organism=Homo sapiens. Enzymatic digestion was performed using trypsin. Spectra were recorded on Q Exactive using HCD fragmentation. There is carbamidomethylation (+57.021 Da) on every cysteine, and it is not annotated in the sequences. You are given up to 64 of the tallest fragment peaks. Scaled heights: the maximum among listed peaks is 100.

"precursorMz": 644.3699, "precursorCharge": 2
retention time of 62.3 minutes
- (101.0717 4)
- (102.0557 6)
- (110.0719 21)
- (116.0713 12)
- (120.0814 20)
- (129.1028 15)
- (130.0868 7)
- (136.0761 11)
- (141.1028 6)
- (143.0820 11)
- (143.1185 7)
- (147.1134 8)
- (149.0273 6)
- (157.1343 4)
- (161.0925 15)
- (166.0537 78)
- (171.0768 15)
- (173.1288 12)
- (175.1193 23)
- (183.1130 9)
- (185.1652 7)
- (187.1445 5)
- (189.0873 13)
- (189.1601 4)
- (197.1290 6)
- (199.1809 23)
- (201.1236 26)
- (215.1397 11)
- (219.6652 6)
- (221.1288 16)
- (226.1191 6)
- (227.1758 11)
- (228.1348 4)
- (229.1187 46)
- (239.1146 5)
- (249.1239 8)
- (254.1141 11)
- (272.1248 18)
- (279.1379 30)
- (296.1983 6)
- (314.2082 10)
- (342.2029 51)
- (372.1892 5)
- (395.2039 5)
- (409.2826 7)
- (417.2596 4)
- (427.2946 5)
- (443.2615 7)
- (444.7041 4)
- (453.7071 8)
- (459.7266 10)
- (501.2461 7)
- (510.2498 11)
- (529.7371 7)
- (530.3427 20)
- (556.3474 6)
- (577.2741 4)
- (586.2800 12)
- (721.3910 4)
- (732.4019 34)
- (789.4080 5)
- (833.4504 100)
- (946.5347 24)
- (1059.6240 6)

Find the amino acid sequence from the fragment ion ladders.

With m/z 644.3699 and charge 2+, the precursor has a neutral mass of 1286.725 Da.

The y-ion series, read from the C-terminus, with a start of 19.018 (water plus a proton):
y1 175.1193: +156.1015 = R
y ion 417.2596: +242.1403 = a mass that would fit E + L/I, or K + N
y ion 530.3427: +113.0831 = L/I
y ion 732.4019: +202.0592 = a mass that would fit A + M, or D + S
y ion 833.4504: +101.0485 = T
y ion 946.5347: +113.0843 = L/I
y ion 1059.6240: +113.0893 = L/I
From the final y ion to the full peptide (MH+): 228.11 = a mass that would fit D + L/I, or E + V, or M + P

b series, read from the N-terminus, starting from a proton (1.007):
b2 229.1187: +228.1114 = a mass that would fit D + L/I, or E + V, or M + P
b3 342.2029: +113.0842 = L/I

Reading, N- to C-terminus: (228.1114 Da)LLT(202.0592 Da)L(242.1403 Da)R (unresolved stretches are given as masses). I and L are not distinguished.

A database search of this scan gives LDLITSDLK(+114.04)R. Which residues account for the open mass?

LD accounts for the 228.1114 gap (calc. 228.111).
SD accounts for the 202.0592 gap (calc. 202.059).
K(+114.04) accounts for the 242.1403 gap (calc. 242.138).
Whole peptide: calculated 1286.719 Da, measured 1286.725.

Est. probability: 99%
Peaks accounted for:
mz,ion
175.1193,y1
417.2596,y2
530.3427,y3
732.4019,y5
833.4504,y6
946.5347,y7
1059.6240,y8
229.1187,b2
342.2029,b3
201.1236,a2
314.2082,a3